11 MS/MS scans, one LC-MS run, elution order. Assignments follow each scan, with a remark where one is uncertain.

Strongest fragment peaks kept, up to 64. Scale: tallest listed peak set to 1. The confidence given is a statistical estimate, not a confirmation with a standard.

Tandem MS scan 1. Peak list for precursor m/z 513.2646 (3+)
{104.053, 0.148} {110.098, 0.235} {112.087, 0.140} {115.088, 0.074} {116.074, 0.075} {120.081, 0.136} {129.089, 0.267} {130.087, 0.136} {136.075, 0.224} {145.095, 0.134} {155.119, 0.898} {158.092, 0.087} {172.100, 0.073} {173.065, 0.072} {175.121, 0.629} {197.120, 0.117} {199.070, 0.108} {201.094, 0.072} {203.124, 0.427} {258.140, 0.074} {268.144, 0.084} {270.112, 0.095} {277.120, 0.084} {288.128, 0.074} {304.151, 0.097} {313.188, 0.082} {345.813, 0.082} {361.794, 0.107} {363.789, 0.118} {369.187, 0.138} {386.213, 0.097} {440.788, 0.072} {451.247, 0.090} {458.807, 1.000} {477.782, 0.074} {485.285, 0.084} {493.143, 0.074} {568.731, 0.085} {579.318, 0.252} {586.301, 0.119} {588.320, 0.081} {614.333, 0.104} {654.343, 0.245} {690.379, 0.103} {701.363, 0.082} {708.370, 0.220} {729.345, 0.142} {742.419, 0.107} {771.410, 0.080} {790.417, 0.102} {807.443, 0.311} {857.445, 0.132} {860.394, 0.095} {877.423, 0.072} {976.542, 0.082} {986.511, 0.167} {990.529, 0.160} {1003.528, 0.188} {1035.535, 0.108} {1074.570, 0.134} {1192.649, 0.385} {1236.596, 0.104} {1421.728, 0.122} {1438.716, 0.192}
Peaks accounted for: y1 +R = 175.121, y5 = 708.370, y6 +V = 807.443, y10 = 1192.649, y11 2+ +D = 654.343, y12 +M = 1438.716, y1-NH3 = 158.092, y6-NH3 = 790.417, y8-NH3 = 1003.528, y9-NH3 = 1074.570, y10-NH3 2+ = 588.320, a2 = 203.124, immonium M = 104.053, immonium R-NH3 = 112.087, immonium F = 120.081
Peptide: VMDTAGRVEKFER
Conf.: very high, 99%
Close rivals: none found
Modified residues: none
Elemental formula: C65H108N20O21S
Calculated monoisotopic mass: 1536.7719 Da
From protein: Large ribosomal subunit protein bL31B (rpmE2, Q8NS12)
Position in protein: 64-76
Measured neutral mass: 1536.772 Da

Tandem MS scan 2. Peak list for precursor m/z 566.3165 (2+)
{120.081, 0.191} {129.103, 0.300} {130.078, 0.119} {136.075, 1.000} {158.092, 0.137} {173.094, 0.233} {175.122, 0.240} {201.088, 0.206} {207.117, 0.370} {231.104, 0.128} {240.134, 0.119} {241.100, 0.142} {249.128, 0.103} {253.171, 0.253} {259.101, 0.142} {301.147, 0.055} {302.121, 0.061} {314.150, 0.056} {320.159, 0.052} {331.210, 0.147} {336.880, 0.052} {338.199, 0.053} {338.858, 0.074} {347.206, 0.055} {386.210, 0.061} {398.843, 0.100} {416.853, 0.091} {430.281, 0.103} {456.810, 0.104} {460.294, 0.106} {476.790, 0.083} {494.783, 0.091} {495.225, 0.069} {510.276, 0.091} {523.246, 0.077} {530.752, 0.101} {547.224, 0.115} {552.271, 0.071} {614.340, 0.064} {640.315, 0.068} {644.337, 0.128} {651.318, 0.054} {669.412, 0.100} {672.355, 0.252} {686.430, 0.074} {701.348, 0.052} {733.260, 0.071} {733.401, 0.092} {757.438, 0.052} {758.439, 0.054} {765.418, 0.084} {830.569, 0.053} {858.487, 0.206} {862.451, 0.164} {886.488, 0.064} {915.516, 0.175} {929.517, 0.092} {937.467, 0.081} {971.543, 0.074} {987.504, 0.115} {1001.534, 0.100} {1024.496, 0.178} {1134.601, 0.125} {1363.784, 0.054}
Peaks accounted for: y1 +R = 175.122, y3 +TA = 347.206, y4 +I = 460.294, y6 +SW = 733.401, y7 +E = 862.451, b5 = 672.355, b7 +IT = 886.488, y1-NH3 = 158.092, y8-NH3 = 1001.534, b2-NH3 = 253.171, a7 = 858.487
Peptide: LRESWITAR
Conf.: very high, 99%
Close rivals: none found
Modified residues: none
Elemental formula: C50H82N16O14
Calculated monoisotopic mass: 1130.6196 Da
From protein: Phosphomethylpyrimidine synthase (thiC, Q8NQW7)
Position in protein: 61-69
Measured neutral mass: 1130.618 Da

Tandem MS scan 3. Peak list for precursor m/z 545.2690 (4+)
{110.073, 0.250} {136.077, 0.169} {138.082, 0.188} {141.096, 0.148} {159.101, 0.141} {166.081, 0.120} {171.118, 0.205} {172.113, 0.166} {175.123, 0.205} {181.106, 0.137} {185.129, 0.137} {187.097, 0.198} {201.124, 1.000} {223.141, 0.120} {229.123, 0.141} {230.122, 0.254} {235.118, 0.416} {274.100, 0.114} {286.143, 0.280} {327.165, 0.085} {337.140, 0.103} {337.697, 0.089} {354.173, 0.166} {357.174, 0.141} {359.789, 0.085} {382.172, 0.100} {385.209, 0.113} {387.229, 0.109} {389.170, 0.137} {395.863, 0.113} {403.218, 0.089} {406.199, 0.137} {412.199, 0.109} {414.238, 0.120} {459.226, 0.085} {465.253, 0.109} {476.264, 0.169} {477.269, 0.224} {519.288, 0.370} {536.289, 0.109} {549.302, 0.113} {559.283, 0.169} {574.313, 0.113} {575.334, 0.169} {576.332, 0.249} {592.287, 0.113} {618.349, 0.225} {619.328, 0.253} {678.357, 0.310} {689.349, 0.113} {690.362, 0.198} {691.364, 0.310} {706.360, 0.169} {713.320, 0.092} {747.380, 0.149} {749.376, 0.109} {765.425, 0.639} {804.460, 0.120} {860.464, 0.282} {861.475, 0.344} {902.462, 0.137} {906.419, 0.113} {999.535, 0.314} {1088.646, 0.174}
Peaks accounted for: y4 = 406.199, y5 +I = 519.288, y6 +V = 618.349, y7 +F = 765.425, y9 +PH = 999.535, b6 = 706.360, a6 = 678.357, immonium H = 110.073, immonium Y = 136.077
Peptide: SGLRYEASGEEPHFVISSGR
Conf.: high, 90%
Close rivals: none found
Modified residues: none
Elemental formula: C94H144N28O32
Calculated monoisotopic mass: 2177.0501 Da
From protein: FAD-dependent urate hydroxylase HpyO/Asp monooxygenase CreE-like FAD/NAD(P)-binding domain-containing protein (Cgl2440, Q8NMX3)
Position in protein: 281-300
Measured neutral mass: 2177.047 Da

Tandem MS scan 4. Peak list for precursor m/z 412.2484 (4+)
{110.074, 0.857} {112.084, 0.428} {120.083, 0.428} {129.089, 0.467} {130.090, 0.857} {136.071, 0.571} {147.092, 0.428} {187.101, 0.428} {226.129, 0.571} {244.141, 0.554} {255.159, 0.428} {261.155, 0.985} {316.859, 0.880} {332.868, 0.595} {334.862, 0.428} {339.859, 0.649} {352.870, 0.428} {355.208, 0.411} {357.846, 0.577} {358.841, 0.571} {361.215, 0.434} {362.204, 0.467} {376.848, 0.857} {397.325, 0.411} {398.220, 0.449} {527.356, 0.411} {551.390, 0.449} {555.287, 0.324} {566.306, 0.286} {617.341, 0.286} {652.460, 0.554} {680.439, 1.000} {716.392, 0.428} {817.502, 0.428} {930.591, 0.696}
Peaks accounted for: y2 +NK = 261.155, y6 = 716.392, b6 = 680.439, b7 +H = 817.502, b8 +L = 930.591
Peptide: TIRLPVHLVEQVNK
Conf.: high, 90%
Close rivals: none found
Modified residues: none
Elemental formula: C74H128N22O20
Calculated monoisotopic mass: 1644.9675 Da
From protein: RNA polymerase sigma factor (Cgl1919, Q79VF3)
Position in protein: 168-181
Measured neutral mass: 1644.964 Da

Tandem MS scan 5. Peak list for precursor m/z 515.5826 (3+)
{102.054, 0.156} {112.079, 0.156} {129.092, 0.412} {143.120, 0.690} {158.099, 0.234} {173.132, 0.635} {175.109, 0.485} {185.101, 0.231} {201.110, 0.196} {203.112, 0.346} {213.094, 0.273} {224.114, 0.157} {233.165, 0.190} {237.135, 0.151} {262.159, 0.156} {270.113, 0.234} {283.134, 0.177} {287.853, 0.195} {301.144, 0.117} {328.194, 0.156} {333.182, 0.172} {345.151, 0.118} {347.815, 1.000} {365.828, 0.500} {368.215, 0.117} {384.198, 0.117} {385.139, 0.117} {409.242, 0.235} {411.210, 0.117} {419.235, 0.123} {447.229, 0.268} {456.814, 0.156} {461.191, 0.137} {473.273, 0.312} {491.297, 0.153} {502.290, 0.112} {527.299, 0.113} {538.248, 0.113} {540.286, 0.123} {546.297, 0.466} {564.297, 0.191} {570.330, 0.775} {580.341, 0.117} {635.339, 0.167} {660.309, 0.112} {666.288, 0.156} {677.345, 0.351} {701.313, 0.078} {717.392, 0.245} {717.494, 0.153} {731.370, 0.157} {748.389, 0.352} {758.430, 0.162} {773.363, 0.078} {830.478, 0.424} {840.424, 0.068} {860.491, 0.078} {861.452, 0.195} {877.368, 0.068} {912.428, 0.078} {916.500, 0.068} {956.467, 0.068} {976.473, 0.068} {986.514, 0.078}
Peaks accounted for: y3 +SAR = 333.182, y4 +N = 447.229, y4 2+ = 224.114, y5 +V = 546.297, y6 +M = 677.345, y7 +A = 748.389, y8 +L = 861.452, y9 +D = 976.473, y6-NH3 = 660.309, a2 = 143.120, immonium E = 102.054
Peptide: GLEDGPDLAMVNSAR
Conf.: very high, 99%
Close rivals: none found
Modified residues: none
Elemental formula: C63H105N19O24S
Calculated monoisotopic mass: 1543.7301 Da
From protein: Isocitrate dehydrogenase [NADP] (icd, P50216)
Position in protein: 318-332
Measured neutral mass: 1543.726 Da

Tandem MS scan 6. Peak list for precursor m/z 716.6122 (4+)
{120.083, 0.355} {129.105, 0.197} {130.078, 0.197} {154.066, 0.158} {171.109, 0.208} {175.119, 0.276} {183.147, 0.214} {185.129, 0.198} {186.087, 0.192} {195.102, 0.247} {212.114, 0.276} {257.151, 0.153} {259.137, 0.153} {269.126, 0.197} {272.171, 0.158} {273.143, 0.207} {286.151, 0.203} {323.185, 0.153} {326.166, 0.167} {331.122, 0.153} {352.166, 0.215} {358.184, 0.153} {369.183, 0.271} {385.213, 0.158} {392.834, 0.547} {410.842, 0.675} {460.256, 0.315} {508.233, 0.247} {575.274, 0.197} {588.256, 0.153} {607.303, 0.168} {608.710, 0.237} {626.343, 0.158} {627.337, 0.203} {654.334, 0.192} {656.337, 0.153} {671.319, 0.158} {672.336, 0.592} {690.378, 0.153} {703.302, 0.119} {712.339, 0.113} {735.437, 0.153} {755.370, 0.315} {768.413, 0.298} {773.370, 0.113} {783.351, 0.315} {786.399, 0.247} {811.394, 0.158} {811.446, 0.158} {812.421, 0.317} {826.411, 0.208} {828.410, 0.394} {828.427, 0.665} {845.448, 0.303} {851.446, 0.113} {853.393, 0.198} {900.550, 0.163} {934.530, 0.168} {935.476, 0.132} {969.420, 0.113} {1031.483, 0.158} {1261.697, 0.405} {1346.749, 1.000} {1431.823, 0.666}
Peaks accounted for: y1 +R = 175.119, y4 +VGE = 460.256, y5 +D = 575.274, y7 +PR = 828.427, b7 = 783.351, y2-H2O = 286.151, y7-NH3 = 811.394, immonium F = 120.083
Peptide: FQQAGHNPIVLAGGATGMIGDPRDVGER
Conf.: low, 60%
Close rivals: none found
Measured neutral mass: 2862.420 Da

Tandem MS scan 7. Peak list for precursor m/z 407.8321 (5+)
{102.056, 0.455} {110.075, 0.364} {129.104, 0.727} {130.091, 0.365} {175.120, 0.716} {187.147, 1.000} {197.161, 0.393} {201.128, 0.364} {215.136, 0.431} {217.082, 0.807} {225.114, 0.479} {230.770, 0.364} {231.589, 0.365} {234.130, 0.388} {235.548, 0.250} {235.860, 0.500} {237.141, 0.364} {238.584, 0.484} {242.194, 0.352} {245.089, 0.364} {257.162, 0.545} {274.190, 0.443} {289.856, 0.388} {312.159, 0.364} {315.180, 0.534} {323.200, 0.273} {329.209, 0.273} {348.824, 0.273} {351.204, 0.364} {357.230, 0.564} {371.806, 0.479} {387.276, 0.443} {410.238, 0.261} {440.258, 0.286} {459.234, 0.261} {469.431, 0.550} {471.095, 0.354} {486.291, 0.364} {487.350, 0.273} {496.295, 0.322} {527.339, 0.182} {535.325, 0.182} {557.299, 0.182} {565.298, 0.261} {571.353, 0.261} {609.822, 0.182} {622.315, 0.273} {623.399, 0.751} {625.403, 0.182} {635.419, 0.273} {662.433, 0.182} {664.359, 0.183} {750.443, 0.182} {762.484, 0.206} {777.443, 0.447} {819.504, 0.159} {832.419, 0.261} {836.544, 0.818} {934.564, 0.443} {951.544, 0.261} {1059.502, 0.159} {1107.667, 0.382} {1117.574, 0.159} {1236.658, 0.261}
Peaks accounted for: y1 +R = 175.120, y2 +V = 274.190, y3 +I = 387.276, y5 +HV = 623.399, y8 +DGR = 951.544, y11 +EGV = 1236.658, b2 +TL = 215.136, b5 +KDL = 571.353, y2-NH3 = 257.162, y6-NH3 = 762.484, y7-NH3 = 819.504, b4-H2O = 440.258, a2 = 187.147, immonium E = 102.056
Peptide: TLKDLLDEGVDGRHVIVR
Conf.: high, 90%
Close rivals: none found
Modified residues: none
Elemental formula: C88H151N27O28
Calculated monoisotopic mass: 2034.1222 Da
From protein: Phosphoglycerate kinase (pgk, Q01655)
Position in protein: 5-22
Measured neutral mass: 2034.124 Da

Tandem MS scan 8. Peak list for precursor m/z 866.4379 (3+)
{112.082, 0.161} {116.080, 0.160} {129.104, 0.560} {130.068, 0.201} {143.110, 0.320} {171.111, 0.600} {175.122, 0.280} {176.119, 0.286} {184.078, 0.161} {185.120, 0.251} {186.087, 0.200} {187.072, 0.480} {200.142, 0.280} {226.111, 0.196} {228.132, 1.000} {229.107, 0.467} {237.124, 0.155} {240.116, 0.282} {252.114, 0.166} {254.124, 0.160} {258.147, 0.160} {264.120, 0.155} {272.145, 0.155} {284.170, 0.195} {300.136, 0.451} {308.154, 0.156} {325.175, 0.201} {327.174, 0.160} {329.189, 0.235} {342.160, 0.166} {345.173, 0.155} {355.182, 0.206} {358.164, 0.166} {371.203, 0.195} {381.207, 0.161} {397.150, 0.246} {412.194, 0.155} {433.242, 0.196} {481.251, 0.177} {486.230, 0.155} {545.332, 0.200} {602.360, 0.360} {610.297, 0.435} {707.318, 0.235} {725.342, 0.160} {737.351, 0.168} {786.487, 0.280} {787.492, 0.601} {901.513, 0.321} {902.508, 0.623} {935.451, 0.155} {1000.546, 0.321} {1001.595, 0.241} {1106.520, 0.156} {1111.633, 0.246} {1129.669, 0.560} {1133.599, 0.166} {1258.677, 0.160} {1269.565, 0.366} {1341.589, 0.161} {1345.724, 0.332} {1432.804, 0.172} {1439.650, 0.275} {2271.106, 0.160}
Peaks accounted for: y1 +R = 175.122, y6 = 610.297, y21 = 2271.106, b2 +VA = 171.111, b3 +G = 228.132, y4-NH3 2+ = 240.116, y7-NH3 = 707.318, y11-NH3 = 1269.565, y13-NH3 = 1439.650, a3 = 200.142
Peptide: VAGVTSTLANNIVAYRNENGGFSSR
Conf.: low, 60%
Close rivals: none found
Measured neutral mass: 2596.292 Da

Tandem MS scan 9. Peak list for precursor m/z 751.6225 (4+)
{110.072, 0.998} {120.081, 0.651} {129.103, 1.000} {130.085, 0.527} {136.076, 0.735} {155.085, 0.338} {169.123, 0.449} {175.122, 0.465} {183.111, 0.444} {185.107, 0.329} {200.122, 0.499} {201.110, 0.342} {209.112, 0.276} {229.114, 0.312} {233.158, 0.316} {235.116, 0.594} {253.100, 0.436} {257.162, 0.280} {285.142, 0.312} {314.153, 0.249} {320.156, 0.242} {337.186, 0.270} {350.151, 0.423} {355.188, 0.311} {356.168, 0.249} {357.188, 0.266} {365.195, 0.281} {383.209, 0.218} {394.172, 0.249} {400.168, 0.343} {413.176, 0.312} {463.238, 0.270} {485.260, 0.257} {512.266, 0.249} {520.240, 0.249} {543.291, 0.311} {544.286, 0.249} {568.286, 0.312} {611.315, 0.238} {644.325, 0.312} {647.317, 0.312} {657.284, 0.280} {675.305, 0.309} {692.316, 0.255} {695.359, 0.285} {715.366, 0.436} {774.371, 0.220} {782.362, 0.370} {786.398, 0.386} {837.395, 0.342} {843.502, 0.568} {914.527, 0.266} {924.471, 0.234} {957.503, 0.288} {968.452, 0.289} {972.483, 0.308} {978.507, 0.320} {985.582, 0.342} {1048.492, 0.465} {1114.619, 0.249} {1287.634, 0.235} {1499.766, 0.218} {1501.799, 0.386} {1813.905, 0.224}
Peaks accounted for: y1 +R = 175.122, y5 = 543.291, y6 +T = 644.325, y7 +A = 715.366, y8 +A = 786.398, y9 +W = 972.483, y14 = 1499.766, b18 3+ = 611.315, y3-H2O = 357.188, y6-NH3 2+ = 314.153, b8-H2O = 782.362, b18-H2O = 1813.905, immonium Y = 136.076
Peptide: QASIADVDAAYEAAKKAQAEWAATPAAER
Conf.: high, 90%
Close rivals: none found
Modified residues: none
Elemental formula: C130H203N37O45
Calculated monoisotopic mass: 3002.4734 Da
From protein: Vanillin dehydrogenase (vdh, Q8NMB0)
Position in protein: 44-72
Measured neutral mass: 3002.461 Da

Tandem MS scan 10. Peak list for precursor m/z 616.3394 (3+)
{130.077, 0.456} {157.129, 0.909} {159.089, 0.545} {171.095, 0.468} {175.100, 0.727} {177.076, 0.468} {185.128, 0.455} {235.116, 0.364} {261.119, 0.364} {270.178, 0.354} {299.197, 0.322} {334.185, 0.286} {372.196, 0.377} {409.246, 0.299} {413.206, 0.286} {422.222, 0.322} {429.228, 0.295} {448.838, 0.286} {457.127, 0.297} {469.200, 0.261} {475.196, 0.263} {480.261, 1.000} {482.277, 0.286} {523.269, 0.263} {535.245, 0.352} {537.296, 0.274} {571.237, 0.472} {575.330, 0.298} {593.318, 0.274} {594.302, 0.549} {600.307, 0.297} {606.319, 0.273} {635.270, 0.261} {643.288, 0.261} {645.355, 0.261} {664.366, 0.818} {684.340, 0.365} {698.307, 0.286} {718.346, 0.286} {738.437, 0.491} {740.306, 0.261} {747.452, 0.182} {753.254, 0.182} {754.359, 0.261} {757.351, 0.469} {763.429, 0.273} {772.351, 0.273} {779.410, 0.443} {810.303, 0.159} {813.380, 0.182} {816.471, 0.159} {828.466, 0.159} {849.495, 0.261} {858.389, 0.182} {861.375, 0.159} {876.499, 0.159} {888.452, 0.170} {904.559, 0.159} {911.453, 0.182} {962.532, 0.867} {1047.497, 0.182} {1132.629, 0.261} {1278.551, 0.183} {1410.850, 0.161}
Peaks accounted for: y4 = 480.261, y6 +AI = 664.366, y7 +V = 763.429, y10 +GAA = 962.532, y12 +GI = 1132.629, b2 +AL = 185.128, b9-H2O = 754.359, a2 = 157.129
Peptide: ALITGGDSGIGAAVAIAYAR
Conf.: high, 90%
Close rivals: none found
Modified residues: none
Elemental formula: C81H135N23O26
Calculated monoisotopic mass: 1845.9949 Da
From protein: Dehydrogenases with different specificities (Related to short-chain alcohol dehydrogenases) (Cgl2134, Q8NNQ4)
Position in protein: 50-69
Measured neutral mass: 1845.996 Da

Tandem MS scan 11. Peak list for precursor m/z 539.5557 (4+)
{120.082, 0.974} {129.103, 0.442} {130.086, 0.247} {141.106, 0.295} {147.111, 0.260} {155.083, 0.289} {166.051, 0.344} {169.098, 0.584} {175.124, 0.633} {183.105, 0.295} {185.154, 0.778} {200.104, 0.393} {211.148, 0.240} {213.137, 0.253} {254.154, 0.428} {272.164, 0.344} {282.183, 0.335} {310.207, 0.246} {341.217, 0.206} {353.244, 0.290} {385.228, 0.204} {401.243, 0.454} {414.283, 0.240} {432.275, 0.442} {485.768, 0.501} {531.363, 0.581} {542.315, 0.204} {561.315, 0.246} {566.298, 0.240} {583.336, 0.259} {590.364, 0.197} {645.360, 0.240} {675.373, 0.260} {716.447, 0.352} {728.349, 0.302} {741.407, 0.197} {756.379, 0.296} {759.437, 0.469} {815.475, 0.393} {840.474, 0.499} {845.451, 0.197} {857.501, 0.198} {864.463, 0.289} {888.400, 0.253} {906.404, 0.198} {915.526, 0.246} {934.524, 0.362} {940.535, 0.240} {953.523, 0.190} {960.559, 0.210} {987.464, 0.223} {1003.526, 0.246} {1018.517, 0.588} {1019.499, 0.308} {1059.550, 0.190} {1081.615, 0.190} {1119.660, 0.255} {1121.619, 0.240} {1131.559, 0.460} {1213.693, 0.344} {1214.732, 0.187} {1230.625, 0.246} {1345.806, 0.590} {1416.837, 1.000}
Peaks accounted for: y1 +K = 147.111, y4 +ATL = 432.275, b2 +AP = 169.098, b3 +L = 282.183, b10 = 1121.619, b10 2+ = 561.315, b13 2+ +QFD = 756.379, y1-NH3 = 130.086, y10-NH3 2+ = 566.298, immonium F = 120.082
Peptide: APLVLLDRENQFDIVATLK
Conf.: high, 90%
Close rivals: none found
Modified residues: none
Elemental formula: C98H163N25O29
Calculated monoisotopic mass: 2154.2049 Da
From protein: Small ribosomal subunit protein uS9 (rpsI, Q8NST5)
Position in protein: 102-120
Measured neutral mass: 2154.194 Da

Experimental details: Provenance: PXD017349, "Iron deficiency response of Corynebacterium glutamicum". The biological material was derived from Corynebacterium glutamicum ATCC 13032. Cells disrupted by bead beating; soluble proteins digested in solution with trypsin; ultrafiltered through a 10 kDa filter; nanoLC-MS/MS shotgun (DDA) and SWATH-MS on a TripleTOF 6600. Proteins were digested with trypsin. MS instrument: TripleTOF 6600.